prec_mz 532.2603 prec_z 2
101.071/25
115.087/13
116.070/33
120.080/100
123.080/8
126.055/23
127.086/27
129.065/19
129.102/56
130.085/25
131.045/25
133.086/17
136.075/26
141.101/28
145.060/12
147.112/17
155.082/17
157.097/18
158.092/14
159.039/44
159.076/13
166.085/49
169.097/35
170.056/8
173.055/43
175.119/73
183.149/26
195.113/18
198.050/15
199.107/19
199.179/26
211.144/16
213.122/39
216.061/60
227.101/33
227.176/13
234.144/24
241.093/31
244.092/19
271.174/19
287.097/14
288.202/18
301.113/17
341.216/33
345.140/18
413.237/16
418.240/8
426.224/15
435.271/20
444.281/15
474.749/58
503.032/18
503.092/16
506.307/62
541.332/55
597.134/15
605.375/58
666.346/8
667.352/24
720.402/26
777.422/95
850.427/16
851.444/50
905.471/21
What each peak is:
y(1) +R 175.119
y(2) +I 288.202
y(3) +F 435.271
y(4) +A 506.307
y(5) +V 605.375
y(6) +D 720.402
y(7) +G 777.422
y(9) +GA 905.471
b(1) +(carb)-D 159.039
b(2) +G 216.061
b(3) +A 287.097
y(1)-NH3 158.092
y(2)-NH3 271.174
y(3)-NH3 418.240
b(2)-H2O 198.050
a(1) 131.045
int. AGD 244.092
int. GAGD 301.113
imm(F) 120.080
First choice: (carb)-DGAGDVAFIR
Confidence: highly likely
Modified residues: carbamylation on the N-terminus
Error: -3.2 ppm
Cleavages seen: 9 of 9
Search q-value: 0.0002
Protein: Lactotransferrin (LTF, P02788)
Protein positions: 220-229
Protein's organism: Homo sapiens
Observed mass: 1062.506 Da
Stretches of unproven order: none

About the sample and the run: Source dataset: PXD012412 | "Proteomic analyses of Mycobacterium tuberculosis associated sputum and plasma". Species listed for the study: Mycobacterium tuberculosis and Homo sapiens. Sample details: extract: FASP tryptic digest. Protein cleavage by trypsin. Setup: Q Exactive, HCD.